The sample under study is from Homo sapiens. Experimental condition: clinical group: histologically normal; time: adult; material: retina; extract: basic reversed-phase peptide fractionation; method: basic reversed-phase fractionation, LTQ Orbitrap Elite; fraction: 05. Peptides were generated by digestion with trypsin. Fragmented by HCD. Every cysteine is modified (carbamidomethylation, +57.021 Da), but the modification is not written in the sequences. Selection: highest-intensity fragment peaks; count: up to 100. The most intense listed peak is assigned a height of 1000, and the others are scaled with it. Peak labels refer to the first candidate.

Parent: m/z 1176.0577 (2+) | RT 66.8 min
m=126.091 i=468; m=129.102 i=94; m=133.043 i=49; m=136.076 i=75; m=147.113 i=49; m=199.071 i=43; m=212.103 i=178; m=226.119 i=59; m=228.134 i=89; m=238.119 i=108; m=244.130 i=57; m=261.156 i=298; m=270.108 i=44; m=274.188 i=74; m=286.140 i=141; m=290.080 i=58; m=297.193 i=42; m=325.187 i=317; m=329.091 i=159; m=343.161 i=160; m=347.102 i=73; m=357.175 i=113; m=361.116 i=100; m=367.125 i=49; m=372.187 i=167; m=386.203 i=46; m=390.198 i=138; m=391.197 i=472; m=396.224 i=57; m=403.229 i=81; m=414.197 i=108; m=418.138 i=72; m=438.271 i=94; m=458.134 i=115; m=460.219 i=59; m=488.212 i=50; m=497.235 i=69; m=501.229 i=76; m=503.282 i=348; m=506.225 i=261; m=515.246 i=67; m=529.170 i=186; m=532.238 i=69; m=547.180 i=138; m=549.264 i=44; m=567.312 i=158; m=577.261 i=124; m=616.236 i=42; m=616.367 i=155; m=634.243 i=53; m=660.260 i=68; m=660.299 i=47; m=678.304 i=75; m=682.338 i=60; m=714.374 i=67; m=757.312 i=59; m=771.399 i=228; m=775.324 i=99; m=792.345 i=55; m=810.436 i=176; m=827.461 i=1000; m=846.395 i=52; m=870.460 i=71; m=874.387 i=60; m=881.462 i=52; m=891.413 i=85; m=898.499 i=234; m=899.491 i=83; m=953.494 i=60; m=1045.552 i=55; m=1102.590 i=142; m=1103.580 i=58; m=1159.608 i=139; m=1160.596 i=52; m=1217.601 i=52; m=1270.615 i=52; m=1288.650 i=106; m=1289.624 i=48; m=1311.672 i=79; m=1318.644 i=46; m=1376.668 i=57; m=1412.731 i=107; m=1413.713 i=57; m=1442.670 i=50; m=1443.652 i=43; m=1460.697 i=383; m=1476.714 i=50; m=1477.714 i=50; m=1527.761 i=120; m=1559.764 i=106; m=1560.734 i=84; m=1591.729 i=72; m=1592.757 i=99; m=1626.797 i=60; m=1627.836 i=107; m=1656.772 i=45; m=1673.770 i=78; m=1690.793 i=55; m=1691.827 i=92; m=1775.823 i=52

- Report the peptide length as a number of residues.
  The peptide is 22 residues long.

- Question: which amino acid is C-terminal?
  K = lysine.

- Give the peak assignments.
  y7 = 827.461; b3 = 391.197; y14 = 1460.697; y4 = 503.282; int PNI = 325.187; y2 = 261.156; b4 = 506.225; y8 = 898.499; int PN = 212.103; y7-NH3 = 810.436; y3-H2O = 372.187; int PNILE = 567.312; y5 = 616.367; y10 = 1102.590; y11 = 1159.608; y3 = 390.198; b5 = 577.261; int LEN = 357.175; y12 = 1288.650; y15 = 1559.764; b7-NH3 = 775.324; y1-H2O = 129.102; int PNIL = 438.271; int NI = 228.134; b8 = 891.413; Imm-Y = 136.076; b6 = 678.304; b8-NH3 = 874.387; y2-NH3 = 244.130; int APNI = 396.224; b7 = 792.345; y8-NH3 = 881.462; b4-H2O = 488.212; y1 = 147.113; b6-H2O = 660.299; int ATNV = 386.203; y16-NH3 = 1656.772; a5 = 549.264

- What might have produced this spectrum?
  [+42.0106]-YGKDATNVGDEGGFAPNILENK (firm)
Probably mixed in: EGCEAIVDTGTSLM[+15.9949]VGPVDEVR (2+, m/z 1175.55): y2 = 274.188; b3 = 347.102; y3 = 403.229; b5 = 547.180; b6 = 660.260; y6 = 714.374; y7 = 771.399